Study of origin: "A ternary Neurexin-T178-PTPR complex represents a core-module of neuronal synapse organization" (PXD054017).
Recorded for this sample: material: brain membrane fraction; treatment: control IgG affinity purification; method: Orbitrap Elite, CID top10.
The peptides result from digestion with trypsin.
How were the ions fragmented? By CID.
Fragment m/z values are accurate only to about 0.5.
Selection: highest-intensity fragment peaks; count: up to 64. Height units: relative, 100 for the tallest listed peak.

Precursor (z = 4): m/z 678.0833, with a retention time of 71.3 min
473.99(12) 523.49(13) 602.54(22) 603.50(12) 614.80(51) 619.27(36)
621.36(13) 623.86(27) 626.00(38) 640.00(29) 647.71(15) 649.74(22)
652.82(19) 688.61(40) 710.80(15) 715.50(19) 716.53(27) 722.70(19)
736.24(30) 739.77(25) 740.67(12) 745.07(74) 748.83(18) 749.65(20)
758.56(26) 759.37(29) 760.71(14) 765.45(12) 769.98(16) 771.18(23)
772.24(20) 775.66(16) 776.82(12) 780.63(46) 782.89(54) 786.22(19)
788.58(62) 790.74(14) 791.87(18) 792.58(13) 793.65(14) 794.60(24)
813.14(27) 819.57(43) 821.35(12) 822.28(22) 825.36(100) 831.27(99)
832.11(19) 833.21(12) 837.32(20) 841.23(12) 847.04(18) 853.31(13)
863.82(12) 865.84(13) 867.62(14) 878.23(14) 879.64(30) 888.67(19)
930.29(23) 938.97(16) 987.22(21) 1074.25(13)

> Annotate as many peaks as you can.
- 688.61: y12 2+
- 745.07: y13 2+ +L
- 780.63: y14 2+ +A
- 831.27: y15 2+ +T
- 888.67: y16 2+ +D
- 938.97: y17 2+ +T

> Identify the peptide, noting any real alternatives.
SLQTDSSNTDTALATLEEALSEKER - 99%

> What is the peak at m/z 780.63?
Ion y14 2+ is the peak at m/z 780.63: the last 14 residues (ALATLEEALSEKER), charge 2+.

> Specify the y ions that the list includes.
y12, y13, y14, y15, y16 and y17.

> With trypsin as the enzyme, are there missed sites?
It contains 1, located after K23.

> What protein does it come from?
ERC protein 2 (Erc2, Q6PH08, Mus musculus), residues 571 to 595 (not unique: other genes encoding it, 2).